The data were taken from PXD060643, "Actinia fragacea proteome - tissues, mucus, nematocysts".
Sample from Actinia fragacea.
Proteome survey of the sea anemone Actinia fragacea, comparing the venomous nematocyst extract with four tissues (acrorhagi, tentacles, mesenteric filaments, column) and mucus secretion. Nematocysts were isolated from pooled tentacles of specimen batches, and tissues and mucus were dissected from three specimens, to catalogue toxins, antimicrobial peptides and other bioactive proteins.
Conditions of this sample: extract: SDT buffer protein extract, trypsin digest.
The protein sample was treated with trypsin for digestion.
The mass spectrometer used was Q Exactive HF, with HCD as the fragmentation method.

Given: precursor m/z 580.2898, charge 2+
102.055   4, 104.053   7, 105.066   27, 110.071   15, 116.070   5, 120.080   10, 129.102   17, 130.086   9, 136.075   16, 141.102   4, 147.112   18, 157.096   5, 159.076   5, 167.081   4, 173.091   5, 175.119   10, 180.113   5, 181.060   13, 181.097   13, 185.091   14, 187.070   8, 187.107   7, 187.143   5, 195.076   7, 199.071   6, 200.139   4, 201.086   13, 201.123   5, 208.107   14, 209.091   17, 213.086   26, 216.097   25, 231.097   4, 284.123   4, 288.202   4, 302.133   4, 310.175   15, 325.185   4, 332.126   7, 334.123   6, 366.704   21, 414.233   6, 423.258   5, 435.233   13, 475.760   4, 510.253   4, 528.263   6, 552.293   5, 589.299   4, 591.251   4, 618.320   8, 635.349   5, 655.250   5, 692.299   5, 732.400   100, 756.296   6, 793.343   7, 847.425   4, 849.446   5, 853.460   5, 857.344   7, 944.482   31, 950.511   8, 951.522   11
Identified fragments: 136.075 = immonium Y | 175.119 = y1 | 199.071 = b2-NH3 | 216.097 = b2 | 366.704 = y6(2+) | 435.233 = y3 | 510.253 = internal-PDPSI | 528.263 = y9-NH3(2+) | 618.320 = y5-NH3 | 635.349 = y5 | 732.400 = y6 | 847.425 = y7 | 944.482 = y8
Proposed sequence: SQPDPSIPYR
Confidence: near certain
Runners-up: none
Molecular formula: C51H78N14O17
Share of listed intensity explained: 38%
Cleavages seen: 6 of 9
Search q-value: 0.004
Measured neutral mass: 1158.565 Da
Stretches of unproven order: S1-Q2, S6-I7, P8-Y9